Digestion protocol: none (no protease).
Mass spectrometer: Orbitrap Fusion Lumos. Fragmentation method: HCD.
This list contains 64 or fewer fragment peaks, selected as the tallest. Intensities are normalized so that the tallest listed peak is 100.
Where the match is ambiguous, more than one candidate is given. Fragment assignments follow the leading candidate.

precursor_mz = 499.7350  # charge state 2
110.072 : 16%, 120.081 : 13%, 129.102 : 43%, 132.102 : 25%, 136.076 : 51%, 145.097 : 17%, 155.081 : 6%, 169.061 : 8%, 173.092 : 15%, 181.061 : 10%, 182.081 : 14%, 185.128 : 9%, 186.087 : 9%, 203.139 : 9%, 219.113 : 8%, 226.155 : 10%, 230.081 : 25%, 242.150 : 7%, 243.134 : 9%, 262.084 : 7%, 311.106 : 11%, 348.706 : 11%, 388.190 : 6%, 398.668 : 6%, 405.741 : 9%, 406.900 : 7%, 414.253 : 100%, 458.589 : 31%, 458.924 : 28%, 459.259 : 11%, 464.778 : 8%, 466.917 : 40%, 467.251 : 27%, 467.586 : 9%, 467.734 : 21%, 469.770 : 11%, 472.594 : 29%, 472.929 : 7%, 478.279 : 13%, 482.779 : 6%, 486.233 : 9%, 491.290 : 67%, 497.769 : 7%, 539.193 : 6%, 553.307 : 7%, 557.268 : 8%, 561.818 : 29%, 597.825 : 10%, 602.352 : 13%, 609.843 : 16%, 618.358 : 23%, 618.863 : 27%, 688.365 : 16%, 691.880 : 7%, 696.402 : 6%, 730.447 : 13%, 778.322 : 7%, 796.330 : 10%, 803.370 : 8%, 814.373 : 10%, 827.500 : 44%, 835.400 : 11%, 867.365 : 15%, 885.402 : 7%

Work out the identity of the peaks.
136.076 [imm(Y)] | 132.102 [y(1)] | 467.734 [prec-CH4SO 2+] | 688.365 [y(6)] | 867.365 [b(7)] | 835.400 [y(7)] | 311.106 [b(2)] | 796.330 [b(6)] | 185.128 [y(2)-H2O] | 203.139 [y(2)] | 803.370 [b(7)-CH4SO] | 778.322 [b(6)-H2O] | 539.193 [b(4)] | 398.668 [b(6) 2+]

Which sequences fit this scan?
YM[+15.9949]NNKEAL
Conf.: firm, 98%
Alternative assignments: none in contention

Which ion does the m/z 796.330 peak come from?
mz=796.330; ion=b(6); description=the first 6 residues (YMNNKE), charge 1+

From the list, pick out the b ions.
b2, b4, b6 and b7.

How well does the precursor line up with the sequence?
Against the calculated m/z of 499.7342, the error is +1.6 ppm.